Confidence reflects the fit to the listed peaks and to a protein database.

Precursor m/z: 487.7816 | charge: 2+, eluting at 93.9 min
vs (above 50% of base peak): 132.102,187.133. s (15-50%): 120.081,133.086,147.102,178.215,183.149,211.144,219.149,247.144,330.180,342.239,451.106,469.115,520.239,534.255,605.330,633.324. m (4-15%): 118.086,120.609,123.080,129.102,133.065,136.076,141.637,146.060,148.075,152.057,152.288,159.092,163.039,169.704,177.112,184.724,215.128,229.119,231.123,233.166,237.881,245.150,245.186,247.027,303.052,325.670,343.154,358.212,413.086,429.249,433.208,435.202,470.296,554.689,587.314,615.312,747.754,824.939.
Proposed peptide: FVADSLPLL [99%]
Mods: none | Calculated monoisotopic mass: 973.5484 Da | Protein match: E3 ubiquitin-protein ligase TRIP12 (TRIP12, Q14669) | Protein's organism: Homo sapiens | Neutral mass: 973.549 Da
Interpreted peaks: 132.102 (y1), 120.081 (immonium F), 342.239 (y3), 633.324 (b6), 219.149 (a2), 247.144 (b2), 605.330 (a6), 520.239 (b5), 615.312 (b6-18), 433.208 (b4), 245.186 (y2)

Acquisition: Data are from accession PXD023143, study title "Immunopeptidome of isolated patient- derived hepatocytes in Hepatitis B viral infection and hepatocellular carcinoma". Source species: Homo sapiens. The sample: extract: HLA-I bound peptides (immunoprecipitation). Take into account that no protease digestion was applied to these peptides. Spectra were recorded on Orbitrap Fusion Lumos using HCD fragmentation.